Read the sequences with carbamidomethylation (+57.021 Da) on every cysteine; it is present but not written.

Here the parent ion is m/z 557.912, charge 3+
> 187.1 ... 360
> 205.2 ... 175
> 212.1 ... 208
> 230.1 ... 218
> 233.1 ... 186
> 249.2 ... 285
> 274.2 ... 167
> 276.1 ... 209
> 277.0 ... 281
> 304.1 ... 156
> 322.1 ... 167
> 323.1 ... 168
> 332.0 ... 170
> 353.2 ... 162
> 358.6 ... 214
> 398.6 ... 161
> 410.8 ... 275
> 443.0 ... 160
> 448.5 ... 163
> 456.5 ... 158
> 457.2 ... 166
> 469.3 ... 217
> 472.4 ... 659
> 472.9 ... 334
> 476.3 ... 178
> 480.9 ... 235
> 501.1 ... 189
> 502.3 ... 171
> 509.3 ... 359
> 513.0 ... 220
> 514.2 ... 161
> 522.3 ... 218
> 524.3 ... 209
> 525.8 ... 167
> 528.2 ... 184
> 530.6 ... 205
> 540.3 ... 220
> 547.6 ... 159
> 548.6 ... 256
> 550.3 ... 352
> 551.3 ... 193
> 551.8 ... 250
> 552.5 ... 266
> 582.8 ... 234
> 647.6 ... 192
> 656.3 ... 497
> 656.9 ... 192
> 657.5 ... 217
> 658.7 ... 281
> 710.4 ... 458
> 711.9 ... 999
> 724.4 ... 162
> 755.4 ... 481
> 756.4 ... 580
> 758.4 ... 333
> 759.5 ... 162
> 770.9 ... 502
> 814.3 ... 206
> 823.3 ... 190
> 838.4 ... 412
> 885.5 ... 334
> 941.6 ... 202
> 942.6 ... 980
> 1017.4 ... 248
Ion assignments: 205.2 (a2), 233.1 (b2), 304.1 (y2), 480.9 (y7²⁺ or y11³⁺), 509.3 (y8²⁺), 582.8 (y9²⁺), 656.3 (y10²⁺), 770.9 (y12²⁺), 823.3 (y6), 1017.4 (y8)
Sequences that fit:
#1 MTQFFGHNFEEER | 0.99
Molecular formula: C74H102N20O23S
Calculated mass: 1670.7147 Da
Explained intensity: 16%
Bond coverage: 7 of 12
Organism: Mus musculus
Order not shown by the fragments: G6-H7, N8-E11, E12-R13

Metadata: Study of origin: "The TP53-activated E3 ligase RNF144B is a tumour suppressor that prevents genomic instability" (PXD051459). The sample analysed here came from Mus musculus. Sample details: material: oncogene-expressing (E1A, HRas G12V) mouse embryonic fibroblasts; genotype: control shRNA (Renilla); medium: DMEM with 10% FBS. The peptides come from proteins digested with trypsin. Mass spectrometer Orbitrap Eclipse, fragmentation HCD. Fragment masses are of low resolution, good to about 0.5 m/z.